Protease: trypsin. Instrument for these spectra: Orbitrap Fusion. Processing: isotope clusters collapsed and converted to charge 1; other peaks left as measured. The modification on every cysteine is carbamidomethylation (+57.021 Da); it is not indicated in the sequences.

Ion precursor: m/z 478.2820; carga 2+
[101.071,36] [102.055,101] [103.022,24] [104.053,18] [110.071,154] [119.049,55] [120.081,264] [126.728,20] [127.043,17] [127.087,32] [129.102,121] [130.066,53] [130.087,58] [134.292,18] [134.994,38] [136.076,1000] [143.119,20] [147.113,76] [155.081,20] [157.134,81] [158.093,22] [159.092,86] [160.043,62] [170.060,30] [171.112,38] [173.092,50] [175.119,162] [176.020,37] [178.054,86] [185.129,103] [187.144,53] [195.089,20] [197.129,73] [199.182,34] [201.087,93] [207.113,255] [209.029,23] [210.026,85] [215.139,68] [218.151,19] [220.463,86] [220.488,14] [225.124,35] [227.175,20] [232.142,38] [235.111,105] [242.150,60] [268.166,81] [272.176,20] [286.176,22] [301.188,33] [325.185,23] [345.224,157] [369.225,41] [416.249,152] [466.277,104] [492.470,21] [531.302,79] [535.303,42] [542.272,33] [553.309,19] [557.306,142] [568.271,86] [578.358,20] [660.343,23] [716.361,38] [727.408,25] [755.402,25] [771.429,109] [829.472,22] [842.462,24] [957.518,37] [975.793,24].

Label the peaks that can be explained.
- 175.12: y1
- 345.22: y3
- 557.31: y5
- 771.43: y7
- 842.46: y8
- 185.13: b2
- 286.18: b3
- 158.09: y1-NH3
- 268.17: b3-H2O
- 157.13: a2

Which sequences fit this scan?
IATLPDGLR 98%